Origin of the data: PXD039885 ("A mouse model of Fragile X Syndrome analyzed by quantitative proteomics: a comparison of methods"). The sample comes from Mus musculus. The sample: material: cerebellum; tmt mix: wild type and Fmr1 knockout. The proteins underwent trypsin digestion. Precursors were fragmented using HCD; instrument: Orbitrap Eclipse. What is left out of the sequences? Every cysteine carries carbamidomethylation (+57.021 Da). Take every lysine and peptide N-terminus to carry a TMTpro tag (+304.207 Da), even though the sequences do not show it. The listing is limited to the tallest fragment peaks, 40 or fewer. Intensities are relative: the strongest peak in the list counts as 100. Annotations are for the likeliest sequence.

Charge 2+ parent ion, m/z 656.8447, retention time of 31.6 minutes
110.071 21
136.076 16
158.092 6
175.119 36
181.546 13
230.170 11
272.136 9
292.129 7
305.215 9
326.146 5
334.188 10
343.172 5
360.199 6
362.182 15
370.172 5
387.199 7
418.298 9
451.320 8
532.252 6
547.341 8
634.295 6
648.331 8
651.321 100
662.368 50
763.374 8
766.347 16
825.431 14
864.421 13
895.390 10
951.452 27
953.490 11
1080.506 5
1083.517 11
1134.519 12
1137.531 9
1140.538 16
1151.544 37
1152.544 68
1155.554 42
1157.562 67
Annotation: Imm-Y at 136.076, y1-NH3 at 158.092, y1 at 175.119, y2-NH3 at 272.136, internal YQ at 292.129, intact tag at 305.215, y3-NH3 at 343.172, y3 at 360.199, b1 at 418.298, b2 at 547.341, y5-NH3 at 634.295, precursor-NH3(2+) at 648.331, y5 at 651.321, b3 at 662.368, y6 at 766.347, b4 at 825.431, y7 at 895.390, b5 at 953.490
ID: LEDYQANR - 99%
Modifications: only the fixed ones; Theoretical neutral mass: 1311.6744 Da; Error: +0.4 ppm; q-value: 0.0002; Protein match: Nuclear pore complex protein Nup98-Nup96 (Nup98, Q6PFD9); Location: 205-212; Species: Mus musculus; Measured neutral mass: 1311.675 Da